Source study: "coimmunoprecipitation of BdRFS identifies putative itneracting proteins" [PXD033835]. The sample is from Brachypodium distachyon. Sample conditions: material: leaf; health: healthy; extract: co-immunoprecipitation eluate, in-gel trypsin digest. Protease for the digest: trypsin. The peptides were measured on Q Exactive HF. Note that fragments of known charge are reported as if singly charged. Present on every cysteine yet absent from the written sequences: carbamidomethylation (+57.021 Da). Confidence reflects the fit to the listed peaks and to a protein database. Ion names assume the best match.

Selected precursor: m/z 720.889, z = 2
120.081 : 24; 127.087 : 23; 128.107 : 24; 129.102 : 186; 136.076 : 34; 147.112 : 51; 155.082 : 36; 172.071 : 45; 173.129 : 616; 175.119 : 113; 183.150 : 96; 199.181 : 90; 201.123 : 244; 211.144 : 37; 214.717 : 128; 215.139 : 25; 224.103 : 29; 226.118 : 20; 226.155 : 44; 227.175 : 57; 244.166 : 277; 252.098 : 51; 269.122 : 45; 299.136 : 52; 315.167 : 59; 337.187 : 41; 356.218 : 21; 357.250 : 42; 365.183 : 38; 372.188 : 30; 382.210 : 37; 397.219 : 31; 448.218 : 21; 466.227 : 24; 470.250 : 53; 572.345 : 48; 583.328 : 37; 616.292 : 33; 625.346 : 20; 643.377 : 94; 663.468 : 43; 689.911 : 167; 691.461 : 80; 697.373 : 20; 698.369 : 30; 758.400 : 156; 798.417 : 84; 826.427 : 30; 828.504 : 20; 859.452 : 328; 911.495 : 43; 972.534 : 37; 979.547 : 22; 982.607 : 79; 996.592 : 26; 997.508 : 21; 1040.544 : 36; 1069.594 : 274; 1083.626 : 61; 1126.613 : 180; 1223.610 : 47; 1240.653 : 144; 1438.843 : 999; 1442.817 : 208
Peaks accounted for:
147.112 y1 +K
244.166 y2 +P
357.250 y3 +L
572.345 y5 +SQ
643.377 y6 +A
758.400 y7 +D
859.452 y8 +T
972.534 y9 +I
1069.594 y10 +P
1126.613 y11 +G
1240.653 y12 +N
201.123 b2 +TV
315.167 b3 +N
372.188 b4 +G
129.102 y1-H2O
226.155 y2-H2O
173.129 a2
127.087 internal-GP-CO
155.082 internal-GP
172.071 internal-NG
183.150 internal-PI-CO
211.144 internal-PI
215.139 internal-IT
269.122 internal-NGP
382.210 internal-NGPI
Shortlist:
1. TVNGPITDASQLPK	secure, 99%
Molecular formula: C62H105N17O22
Backbone bonds with an ion: 11 of 13
Protein: Glutamine synthetase (LOC100824429, I1H7X9)
Precursor neutral mass: 1439.763 Da
Order taken from the database: T1-V2, S10-Q11